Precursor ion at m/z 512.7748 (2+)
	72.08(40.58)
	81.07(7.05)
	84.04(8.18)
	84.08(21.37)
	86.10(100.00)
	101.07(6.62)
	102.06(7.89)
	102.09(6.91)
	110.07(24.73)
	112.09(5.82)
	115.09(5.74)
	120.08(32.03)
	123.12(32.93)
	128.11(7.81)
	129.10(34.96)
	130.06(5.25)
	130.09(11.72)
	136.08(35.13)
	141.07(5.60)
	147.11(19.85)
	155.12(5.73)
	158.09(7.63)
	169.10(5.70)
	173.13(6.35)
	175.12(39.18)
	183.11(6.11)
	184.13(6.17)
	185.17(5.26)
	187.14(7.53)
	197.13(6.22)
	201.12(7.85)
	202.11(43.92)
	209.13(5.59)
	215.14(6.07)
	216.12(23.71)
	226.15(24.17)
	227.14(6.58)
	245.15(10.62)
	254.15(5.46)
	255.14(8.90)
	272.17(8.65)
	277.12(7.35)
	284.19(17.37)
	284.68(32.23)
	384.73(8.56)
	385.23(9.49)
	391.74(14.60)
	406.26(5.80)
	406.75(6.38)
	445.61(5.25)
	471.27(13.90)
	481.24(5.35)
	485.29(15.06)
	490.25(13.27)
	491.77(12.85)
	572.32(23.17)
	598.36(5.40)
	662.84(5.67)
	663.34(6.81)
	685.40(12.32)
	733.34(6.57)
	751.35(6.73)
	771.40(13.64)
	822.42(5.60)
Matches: no reliable match

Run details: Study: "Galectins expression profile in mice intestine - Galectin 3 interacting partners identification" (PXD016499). Sample from Mus musculus. Enzyme: trypsin. Fragmentation technique: HCD.